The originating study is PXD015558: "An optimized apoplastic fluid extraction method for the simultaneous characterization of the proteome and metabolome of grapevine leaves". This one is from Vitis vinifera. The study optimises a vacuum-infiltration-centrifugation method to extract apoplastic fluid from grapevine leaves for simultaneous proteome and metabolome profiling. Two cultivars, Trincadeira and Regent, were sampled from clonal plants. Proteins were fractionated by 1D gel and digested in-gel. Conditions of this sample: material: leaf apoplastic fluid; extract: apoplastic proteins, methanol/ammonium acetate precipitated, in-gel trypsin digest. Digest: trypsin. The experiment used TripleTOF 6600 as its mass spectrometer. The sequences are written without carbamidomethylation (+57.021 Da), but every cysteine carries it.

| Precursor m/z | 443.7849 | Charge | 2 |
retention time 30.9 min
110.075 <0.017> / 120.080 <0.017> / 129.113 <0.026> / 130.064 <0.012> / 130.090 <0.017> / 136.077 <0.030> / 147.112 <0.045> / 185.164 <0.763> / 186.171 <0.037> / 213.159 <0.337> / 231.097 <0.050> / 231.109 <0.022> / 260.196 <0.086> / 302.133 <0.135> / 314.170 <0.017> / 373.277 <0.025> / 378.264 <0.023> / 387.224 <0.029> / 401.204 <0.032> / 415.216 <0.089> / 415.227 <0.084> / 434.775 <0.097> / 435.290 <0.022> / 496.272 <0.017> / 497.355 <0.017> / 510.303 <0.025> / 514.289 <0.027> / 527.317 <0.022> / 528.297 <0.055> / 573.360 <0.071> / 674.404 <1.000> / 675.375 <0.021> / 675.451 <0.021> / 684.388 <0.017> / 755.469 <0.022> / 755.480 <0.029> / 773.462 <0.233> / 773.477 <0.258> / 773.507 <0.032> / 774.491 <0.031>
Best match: IVTEAILK
Reliability: 0.99
Modifications: none | Theoretical neutral mass: 885.5535 Da | Cleavages seen: 6 of 7 | Observed mass: 885.555 Da
Ions assigned: 674.404 [y_6] | 185.164 [a_2] | 213.159 [b_2] | 773.477 [y_7] | 302.133 [internal TEA] | 434.775 [prec-18^2] | 415.216 [internal TEAI] | 260.196 [y_2] | 573.360 [y_5] | 231.097 [internal TE] | 147.112 [y_1] | 186.171 [a_2 M+1] | 401.204 [internal VTEA] | 774.491 [y_7 M+1] | 514.289 [b_5] | 373.277 [y_3] | 755.469 [y_7-18] | 314.170 [internal EAI] | 496.272 [b_5-18]